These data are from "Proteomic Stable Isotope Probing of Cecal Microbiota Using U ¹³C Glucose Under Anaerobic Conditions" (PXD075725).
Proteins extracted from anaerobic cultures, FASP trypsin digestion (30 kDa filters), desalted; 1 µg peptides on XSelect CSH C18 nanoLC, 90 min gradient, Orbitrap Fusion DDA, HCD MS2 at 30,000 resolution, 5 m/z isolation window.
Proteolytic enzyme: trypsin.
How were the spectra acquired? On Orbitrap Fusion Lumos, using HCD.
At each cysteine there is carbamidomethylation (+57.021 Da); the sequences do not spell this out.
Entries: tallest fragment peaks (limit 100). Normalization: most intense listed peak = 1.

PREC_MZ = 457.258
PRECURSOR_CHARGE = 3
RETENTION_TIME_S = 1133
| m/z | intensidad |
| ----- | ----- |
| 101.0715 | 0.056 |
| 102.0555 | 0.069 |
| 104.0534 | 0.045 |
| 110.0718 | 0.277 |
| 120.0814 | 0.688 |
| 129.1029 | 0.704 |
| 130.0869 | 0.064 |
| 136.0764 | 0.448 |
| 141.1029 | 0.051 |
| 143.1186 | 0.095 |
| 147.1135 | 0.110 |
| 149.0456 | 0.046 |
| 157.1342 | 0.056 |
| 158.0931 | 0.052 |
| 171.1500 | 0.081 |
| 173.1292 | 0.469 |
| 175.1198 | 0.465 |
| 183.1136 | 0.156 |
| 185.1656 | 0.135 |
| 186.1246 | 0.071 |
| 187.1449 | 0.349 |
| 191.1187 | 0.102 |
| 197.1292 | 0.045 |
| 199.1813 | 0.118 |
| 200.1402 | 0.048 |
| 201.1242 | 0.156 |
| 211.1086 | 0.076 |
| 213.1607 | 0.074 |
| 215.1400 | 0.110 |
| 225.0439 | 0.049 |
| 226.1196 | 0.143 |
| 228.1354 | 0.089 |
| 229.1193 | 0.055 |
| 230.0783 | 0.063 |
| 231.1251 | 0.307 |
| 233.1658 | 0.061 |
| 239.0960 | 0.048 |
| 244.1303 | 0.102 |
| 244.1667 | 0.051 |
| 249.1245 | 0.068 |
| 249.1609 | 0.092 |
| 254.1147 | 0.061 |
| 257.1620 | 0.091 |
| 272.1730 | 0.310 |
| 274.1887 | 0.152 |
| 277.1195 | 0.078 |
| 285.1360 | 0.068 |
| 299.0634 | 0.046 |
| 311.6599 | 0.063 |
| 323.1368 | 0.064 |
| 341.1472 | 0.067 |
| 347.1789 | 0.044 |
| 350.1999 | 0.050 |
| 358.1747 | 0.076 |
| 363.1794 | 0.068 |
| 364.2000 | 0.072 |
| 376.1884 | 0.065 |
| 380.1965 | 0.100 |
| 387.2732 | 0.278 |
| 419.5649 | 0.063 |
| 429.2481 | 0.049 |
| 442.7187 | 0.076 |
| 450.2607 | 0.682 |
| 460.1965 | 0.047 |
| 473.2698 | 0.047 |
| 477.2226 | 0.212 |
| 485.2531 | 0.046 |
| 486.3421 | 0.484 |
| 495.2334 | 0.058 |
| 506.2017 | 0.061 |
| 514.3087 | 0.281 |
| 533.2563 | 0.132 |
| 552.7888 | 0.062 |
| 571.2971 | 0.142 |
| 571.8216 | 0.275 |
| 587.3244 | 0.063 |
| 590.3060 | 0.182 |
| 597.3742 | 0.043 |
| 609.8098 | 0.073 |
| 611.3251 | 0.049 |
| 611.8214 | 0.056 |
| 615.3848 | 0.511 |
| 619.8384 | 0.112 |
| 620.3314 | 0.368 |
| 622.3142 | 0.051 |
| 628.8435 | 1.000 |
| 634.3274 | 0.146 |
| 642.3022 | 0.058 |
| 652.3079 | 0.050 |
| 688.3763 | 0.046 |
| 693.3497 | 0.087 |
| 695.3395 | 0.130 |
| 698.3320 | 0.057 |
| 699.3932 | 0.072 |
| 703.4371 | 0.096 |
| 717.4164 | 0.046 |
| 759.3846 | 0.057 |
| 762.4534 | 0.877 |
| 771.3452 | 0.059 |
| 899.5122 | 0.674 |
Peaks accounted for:
- y1, 175.12
- y2, 274.19
- y3, 387.27
- y4, 486.34
- y5, 615.38
- y6, 762.45
- y7, 899.51
- y7^2, 450.26
- y8^2, 514.31
- y9^2, 571.82
- y10^2, 628.84
- y10^3, 419.56
- b2, 228.14
- b7^2, 442.72
- y1-17, 158.09
- y2-17, 257.16
- y5-18, 597.37
- y10-18^2, 619.84
- y10-17^2, 620.33
- b2-17, 211.11
- b5-18, 590.31
- a2, 200.14
- VI-28 internal, 185.17
- EV-28 internal, 201.12
- VI internal, 213.16
- EV internal, 229.12
- ND internal, 230.08
- DK internal, 244.13
- FE-28 internal, 249.12
- FE internal, 277.12
- HF internal, 285.14
- NDK internal, 358.17
- FEV internal, 376.19
- NDKH internal, 495.23
- Imm-E, 102.06
- Imm-H, 110.07
- Imm-F, 120.08
Candidate: INDKHFEVIVR [99%]
Mods: none
Elemental formula: C62H100N18O17
Theoretical neutral mass: 1368.7514 Da
Observed mass: 1368.752 Da
Residues whose order the peaks leave open: none